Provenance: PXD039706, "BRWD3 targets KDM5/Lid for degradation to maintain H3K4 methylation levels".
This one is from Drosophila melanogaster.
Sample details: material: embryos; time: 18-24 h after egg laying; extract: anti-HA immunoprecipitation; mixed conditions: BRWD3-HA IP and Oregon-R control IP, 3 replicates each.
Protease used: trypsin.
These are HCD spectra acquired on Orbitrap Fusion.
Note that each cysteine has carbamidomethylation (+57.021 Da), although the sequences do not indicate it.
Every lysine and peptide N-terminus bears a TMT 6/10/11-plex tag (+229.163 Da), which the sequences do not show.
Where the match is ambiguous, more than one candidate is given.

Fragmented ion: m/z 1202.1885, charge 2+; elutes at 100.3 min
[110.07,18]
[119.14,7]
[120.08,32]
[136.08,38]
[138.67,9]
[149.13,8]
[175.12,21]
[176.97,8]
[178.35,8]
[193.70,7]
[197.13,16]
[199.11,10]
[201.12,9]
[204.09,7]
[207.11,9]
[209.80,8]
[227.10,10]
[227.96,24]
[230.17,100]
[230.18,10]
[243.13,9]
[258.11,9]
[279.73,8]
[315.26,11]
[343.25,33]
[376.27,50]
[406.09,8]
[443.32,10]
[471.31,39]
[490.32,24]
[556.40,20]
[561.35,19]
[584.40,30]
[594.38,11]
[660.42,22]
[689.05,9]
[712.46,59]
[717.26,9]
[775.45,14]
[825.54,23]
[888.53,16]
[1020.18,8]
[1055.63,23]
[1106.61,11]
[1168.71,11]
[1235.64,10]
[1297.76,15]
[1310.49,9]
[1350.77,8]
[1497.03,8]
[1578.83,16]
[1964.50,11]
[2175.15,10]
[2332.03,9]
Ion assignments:
m/z 376.27: y1 +K
m/z 490.32: y2 +N
m/z 561.35: y3 +A
m/z 660.42: y4 +V
m/z 775.45: y5 +D
m/z 888.53: y6 +L
m/z 1106.61: y8 +MS
m/z 1235.64: y9 +E
m/z 1578.83: y12 +TEL
m/z 343.25: b1 +L
m/z 471.31: b2 +Q
m/z 584.40: b3 +I
m/z 712.46: b4 +Q
m/z 825.54: b5 +I
m/z 1055.63: b7 +TE
m/z 1168.71: b8 +L
m/z 1297.76: b9 +E
m/z 315.26: a1
m/z 443.32: a2
m/z 556.40: a3
m/z 201.12: SL internal
m/z 243.13: EL internal
m/z 230.17: intact tag
Best match: LQIQITELEMSLDVANK
Confidence: 90%
Chemical formula: C100[13C]8H185N23[15N]2O33S
Calculated monoisotopic mass: 2402.3496 Da
Error: +5.3 ppm
Share of listed intensity explained: 61%
Backbone bonds with an ion: 14 of 16
Protein: Paramyosin, long form (Prm, P35415)
Observed mass: 2402.362 Da
Order not shown by the fragments: T6-E7, M10-S11